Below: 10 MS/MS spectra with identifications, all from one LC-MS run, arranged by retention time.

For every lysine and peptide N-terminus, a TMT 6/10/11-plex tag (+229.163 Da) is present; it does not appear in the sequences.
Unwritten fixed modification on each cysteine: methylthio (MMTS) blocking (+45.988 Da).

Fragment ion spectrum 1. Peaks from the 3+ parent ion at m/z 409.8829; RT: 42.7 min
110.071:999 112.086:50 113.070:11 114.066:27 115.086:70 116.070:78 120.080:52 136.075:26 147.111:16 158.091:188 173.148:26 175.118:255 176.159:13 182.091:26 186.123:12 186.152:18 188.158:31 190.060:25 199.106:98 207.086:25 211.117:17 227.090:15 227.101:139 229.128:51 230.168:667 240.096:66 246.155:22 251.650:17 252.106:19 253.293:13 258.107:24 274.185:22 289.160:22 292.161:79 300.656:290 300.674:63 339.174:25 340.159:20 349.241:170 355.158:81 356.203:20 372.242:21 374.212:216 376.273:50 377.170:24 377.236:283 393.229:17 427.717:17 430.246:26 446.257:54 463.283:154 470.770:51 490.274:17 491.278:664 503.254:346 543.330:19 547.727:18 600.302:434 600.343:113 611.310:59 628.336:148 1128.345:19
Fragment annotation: H immonium 110.07 | R-NH3 immonium 112.09 | F immonium 120.08 | y1-NH3 158.09 | y1 175.12 | PE-CO internal 199.11 | PE internal 227.10 | y2-NH3 229.13 | whole tag 230.17 | EQ-H2O internal 240.10 | y2 246.16 | NH internal 252.11 | EQ internal 258.11 | y5++ 300.66 | a1 349.24 | PEQ internal 355.16 | y3-H2O 356.20 | y3 374.21 | b1 377.24 | b5++ 427.72 | a2 463.28 | b2 491.28 | y4 503.25 | y5 600.30 | a3 600.34 | b3-NH3 611.31 | b3 628.34
Possible sequences: {"FNHPEQAR": "99%"}
Modifications: only the fixed ones | Elemental formula: C51[13C]4H83N16[15N]O15

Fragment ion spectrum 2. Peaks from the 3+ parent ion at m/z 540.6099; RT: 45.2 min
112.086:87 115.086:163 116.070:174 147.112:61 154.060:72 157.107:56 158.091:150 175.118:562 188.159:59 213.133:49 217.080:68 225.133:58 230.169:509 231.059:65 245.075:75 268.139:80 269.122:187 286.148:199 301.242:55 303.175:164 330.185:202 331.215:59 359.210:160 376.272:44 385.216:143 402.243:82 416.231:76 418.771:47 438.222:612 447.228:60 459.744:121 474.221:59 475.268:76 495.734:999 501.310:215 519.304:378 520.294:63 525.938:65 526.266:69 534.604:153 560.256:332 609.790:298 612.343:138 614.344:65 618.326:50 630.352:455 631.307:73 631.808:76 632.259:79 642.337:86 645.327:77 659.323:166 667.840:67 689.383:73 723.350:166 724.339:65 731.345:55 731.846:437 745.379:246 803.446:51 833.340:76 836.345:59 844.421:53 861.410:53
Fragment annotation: R-NH3 immonium 112.09 | y1-H2O 157.11 | y1-NH3 158.09 | y1 175.12 | TD internal 217.08 | whole tag 230.17 | DD internal 231.06 | DE internal 245.08 | y2-NH3 286.15 | y2 303.18 | b4++ 330.19 | a1 331.22 | b1 359.21 | y3-NH3 385.22 | y3 402.24 | b2 416.23 | b6++ 438.22 | a3 475.27 | b7++ 495.73 | y4 501.31 | precursor-H2O+++ 534.60 | b8++ 560.26 | b9++ 609.79 | y5-H2O 612.34 | y5 630.35 | y11++ 631.31 | y11++ iso1 631.81 | b4-NH3 642.34 | b10++ 659.32 | b11++ 723.35 | y6 745.38
Possible sequences: {"EGSRTDDEVVQR": "99%"}
Modifications: only the fixed ones | Elemental formula: C62[13C]4H111N20[15N]O26

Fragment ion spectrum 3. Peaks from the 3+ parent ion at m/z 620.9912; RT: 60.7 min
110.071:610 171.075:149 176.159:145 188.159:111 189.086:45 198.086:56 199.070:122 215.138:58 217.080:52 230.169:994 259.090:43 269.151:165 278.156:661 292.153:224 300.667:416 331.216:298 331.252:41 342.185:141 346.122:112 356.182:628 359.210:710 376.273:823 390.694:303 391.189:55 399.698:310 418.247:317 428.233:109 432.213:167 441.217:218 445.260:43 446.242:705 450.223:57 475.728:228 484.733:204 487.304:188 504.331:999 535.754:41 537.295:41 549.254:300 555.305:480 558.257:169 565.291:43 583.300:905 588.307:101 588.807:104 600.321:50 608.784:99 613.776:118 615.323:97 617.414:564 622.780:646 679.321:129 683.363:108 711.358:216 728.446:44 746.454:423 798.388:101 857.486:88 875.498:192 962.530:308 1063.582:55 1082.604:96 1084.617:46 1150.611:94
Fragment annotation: H immonium 110.07 | ST-H2O internal 171.08 | ST internal 189.09 | SE-H2O internal 199.07 | SE internal 217.08 | whole tag 230.17 | EE internal 259.09 | b3++ 292.15 | a1 331.22 | SEE internal 346.12 | b4++ 356.18 | b1 359.21 | y1 376.27 | b5-H2O++ 390.69 | b5-NH3++ 391.19 | b5++ 399.70 | a2 418.25 | b2-H2O 428.23 | b6-H2O++ 441.22 | b2 446.24 | b6++ 450.22 | b7-H2O++ 484.73 | y2-NH3 487.30 | y2 504.33 | b8-H2O++ 549.25 | a3 555.31 | b8++ 558.26 | b3-H2O 565.29 | b3 583.30 | b9-H2O++ 613.78 | y3 617.41 | b9++ 622.78 | b10++ 679.32 | a4 683.36 | b4 711.36 | y4-H2O 728.45 | y4 746.45 | b5 798.39 | y5-H2O 857.49 | y5 875.50 | y6 962.53 | y7 1063.58 | y8 1150.61
Possible sequences: {"ESHQSTSEELQK": "99%"}
Modifications: only the fixed ones | Elemental formula: C72[13C]8H131N19[15N]2O29

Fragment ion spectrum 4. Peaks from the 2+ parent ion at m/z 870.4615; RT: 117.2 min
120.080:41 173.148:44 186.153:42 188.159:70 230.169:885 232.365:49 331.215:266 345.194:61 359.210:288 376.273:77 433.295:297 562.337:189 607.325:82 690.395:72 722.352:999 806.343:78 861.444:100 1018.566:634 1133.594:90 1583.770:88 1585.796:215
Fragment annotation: F immonium 120.08 | whole tag 230.17 | a1 331.22 | b1 359.21 | y1 376.27 | y2 433.30 | y3 562.34 | b3 607.33 | y4 690.40 | b4 722.35 | y7 1018.57 | y8 1133.59
Possible sequences: {"EFTDSQLQEGK": "99%"}
Modifications: only the fixed ones | Elemental formula: C70[13C]8H124N16[15N]2O26 | Organism: Rattus norvegicus

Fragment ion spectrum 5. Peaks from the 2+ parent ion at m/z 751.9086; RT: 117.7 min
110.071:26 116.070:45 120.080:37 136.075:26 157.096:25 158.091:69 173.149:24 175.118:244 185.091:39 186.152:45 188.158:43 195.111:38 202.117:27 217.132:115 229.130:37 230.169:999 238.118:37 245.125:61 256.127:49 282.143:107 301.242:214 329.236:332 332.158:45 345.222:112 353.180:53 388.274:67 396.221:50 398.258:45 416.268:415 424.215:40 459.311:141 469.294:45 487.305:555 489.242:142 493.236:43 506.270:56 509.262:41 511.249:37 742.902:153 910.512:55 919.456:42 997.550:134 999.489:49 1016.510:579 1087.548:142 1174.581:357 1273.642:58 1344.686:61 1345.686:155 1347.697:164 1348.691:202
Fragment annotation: F immonium 120.08 | PS-CO internal 157.10 | y1-NH3 158.09 | y1 175.12 | PS internal 185.09 | PP internal 195.11 | whole tag 230.17 | SAP-H2O internal 238.12 | y2-NH3 245.13 | SAP internal 256.13 | PPS internal 282.14 | a1 301.24 | b1 329.24 | SPF internal 332.16 | SAPP internal 353.18 | a2 388.27 | b2-H2O 398.26 | b2 416.27 | PPSAA internal 424.22 | a3 459.31 | b3-H2O 469.29 | b3 487.31 | y4-NH3 489.24 | y4 506.27 | PPSAAS internal 511.25 | precursor-H2O++ 742.90 | b8 910.51 | y9 919.46 | b9 997.55 | y10-NH3 999.49 | y10 1016.51 | y11 1087.55 | y12 1174.58
Possible sequences: {"VSAPPSAASPFSR": "99%"}
Modifications: only the fixed ones | Elemental formula: C64[13C]4H108N17[15N]O20 | Organism: Rattus norvegicus

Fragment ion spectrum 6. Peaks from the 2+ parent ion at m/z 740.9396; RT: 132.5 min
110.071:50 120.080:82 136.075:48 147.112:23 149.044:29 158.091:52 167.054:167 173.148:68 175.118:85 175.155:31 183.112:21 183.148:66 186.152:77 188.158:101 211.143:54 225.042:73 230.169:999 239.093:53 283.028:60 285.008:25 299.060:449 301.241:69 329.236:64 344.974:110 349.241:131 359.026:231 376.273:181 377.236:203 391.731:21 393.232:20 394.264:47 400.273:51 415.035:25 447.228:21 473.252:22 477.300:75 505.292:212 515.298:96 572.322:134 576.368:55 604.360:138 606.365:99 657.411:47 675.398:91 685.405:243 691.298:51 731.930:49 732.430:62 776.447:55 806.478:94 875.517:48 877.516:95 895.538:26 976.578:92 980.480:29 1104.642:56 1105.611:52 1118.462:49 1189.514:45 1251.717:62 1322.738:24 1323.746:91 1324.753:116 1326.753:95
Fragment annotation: F immonium 120.08 | whole tag 230.17 | a1 349.24 | y1 376.27 | b1 377.24 | a2 477.30 | b2 505.29 | a3 576.37 | b3 604.36 | y3 606.37 | b4 675.40 | precursor-H2O++ 731.93 | precursor-NH3++ 732.43 | b5 776.45 | y5 806.48 | b6 875.52 | y6 877.52 | y8 1104.64 | b8 1105.61
Possible sequences: {"FQVATVTEK": "99%"}
Modifications: only the fixed ones | Elemental formula: C62[13C]8H115N13[15N]2O19 | Organism: Rattus norvegicus

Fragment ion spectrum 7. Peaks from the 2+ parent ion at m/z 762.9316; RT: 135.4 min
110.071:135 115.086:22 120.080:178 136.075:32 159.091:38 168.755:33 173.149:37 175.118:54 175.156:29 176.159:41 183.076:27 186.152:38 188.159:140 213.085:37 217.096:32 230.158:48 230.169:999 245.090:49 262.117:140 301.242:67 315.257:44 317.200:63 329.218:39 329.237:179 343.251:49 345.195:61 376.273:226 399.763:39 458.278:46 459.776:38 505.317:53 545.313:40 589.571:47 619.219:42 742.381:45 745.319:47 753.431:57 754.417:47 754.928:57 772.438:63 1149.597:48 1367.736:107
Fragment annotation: F immonium 120.08 | whole tag 230.17 | a1 301.24 | b1 329.24 | y1 376.27 | b2 458.28 | y2 505.32 | b3 545.31 | y4 753.43 | precursor-NH3++ 754.42 | b5 772.44 | b8 1149.60
Possible sequences: {"VESNLTFEK": "99%"}
Modifications: only the fixed ones | Elemental formula: C63[13C]8H115N13[15N]2O21

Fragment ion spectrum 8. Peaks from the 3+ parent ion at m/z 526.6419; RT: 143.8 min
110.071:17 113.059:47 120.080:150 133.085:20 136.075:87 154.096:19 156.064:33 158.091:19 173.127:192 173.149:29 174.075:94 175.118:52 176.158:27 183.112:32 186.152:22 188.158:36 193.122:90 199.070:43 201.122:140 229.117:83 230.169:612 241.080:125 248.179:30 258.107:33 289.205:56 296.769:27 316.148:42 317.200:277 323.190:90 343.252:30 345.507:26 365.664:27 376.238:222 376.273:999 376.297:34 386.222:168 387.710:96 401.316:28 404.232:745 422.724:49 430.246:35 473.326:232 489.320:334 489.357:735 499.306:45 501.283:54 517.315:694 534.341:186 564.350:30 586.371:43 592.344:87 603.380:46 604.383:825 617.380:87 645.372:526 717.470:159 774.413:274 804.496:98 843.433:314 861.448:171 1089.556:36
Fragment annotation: SL-CO internal 173.13 | SL-H2O internal 183.11 | SL internal 201.12 | LD internal 229.12 | whole tag 230.17 | QE internal 258.11 | a1 289.21 | SLD internal 316.15 | b1 317.20 | a2 376.24 | y1 376.27 | b2-H2O 386.22 | b2 404.23 | a3 489.32 | y2 489.36 | b3-H2O 499.31 | b3 517.32 | y3-H2O 586.37 | y3 604.38 | a4 617.38 | b4 645.37 | y4 717.47 | b5 774.41 | y5 804.50 | b6-H2O 843.43 | b6 861.45 | b8 1089.56
Possible sequences: {"SSLQESLDLK": "99%"}
Modifications: only the fixed ones | Elemental formula: C63[13C]8H122N14[15N]2O23

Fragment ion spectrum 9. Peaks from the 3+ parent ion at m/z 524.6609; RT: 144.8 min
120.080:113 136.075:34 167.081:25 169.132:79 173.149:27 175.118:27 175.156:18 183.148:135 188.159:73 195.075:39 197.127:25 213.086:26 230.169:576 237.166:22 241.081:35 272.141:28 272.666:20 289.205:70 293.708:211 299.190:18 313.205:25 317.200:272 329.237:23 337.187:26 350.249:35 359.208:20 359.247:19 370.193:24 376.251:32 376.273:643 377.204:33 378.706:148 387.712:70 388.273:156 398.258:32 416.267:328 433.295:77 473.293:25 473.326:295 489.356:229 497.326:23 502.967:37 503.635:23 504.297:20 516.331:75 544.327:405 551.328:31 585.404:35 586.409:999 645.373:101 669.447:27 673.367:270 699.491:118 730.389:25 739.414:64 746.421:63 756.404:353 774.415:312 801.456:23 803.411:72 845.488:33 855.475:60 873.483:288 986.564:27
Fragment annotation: whole tag 230.17 | a1 289.21 | y3++ 293.71 | b1 317.20 | y4++ 350.25 | y1-NH3 359.25 | y1 376.27 | a2 388.27 | b2-H2O 398.26 | b2 416.27 | y2 489.36 | a3 516.33 | b3 544.33 | y3 586.41 | a4 645.37 | b4 673.37 | y4 699.49 | a5 746.42 | b5-H2O 756.40 | b5 774.42 | a6 845.49 | b6-H2O 855.48 | b6 873.48 | b7 986.56
Possible sequences: {"SVQETVLPIK": "99%"}
Modifications: only the fixed ones | Elemental formula: C66[13C]8H128N14[15N]2O20 | Organism: Rattus norvegicus

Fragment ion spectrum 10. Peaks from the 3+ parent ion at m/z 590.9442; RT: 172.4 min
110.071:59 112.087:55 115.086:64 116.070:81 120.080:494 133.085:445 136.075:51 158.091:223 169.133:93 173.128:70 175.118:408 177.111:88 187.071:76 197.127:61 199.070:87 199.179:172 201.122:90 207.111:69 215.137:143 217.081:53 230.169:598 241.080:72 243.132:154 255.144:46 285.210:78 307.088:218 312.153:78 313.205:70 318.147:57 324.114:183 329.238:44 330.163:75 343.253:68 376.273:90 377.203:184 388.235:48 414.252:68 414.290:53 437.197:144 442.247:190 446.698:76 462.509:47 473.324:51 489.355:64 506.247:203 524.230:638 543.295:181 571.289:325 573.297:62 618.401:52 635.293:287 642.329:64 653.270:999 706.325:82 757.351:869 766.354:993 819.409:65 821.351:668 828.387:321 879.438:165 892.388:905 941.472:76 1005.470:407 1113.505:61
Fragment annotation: R-NH3 immonium 112.09 | y1-NH3 158.09 | SL-CO internal 173.13 | y1 175.12 | AD internal 187.07 | ES-H2O internal 199.07 | SL internal 201.12 | IE-CO internal 215.14 | ES internal 217.08 | whole tag 230.17 | IE internal 243.13 | y2-NH3 307.09 | IES-H2O internal 312.15 | y2 324.11 | IES internal 330.16 | b1 377.20 | y3 437.20 | b2-CH4SO 442.25 | b2 506.25 | y4 524.23 | b3-CH4SO 571.29 | b3 635.29 | b4-CH4SO 642.33 | y5 653.27 | b4 706.33 | b5-CH4SO 757.35 | y6 766.35 | b5 821.35 | b6-CH4SO 828.39 | y7 879.44 | b6 892.39 | b7-CH4SO 941.47 | b7 1005.47
Possible sequences: {"M(ox)EEADALIESLCR": "99%"}
Modifications: oxidation on M1 | Elemental formula: C69[13C]4H124N17[15N]O26S3

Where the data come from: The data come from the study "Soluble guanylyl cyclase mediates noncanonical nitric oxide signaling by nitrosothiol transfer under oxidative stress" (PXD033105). The study covers Mus musculus and Rattus norvegicus. The study asks how soluble guanylyl cyclase (GC1) alpha subunit transfers nitrosothiols to other proteins (transnitrosation) under oxidative stress, including to oxidized thioredoxin 1 and RhoA. Cysteine S-nitrosation targets were identified by TMT-labelled quantitative proteomics with biotin-switch enrichment of modified peptides. Enzyme: trypsin. Measurements were performed with Q Exactive HF as the instrument.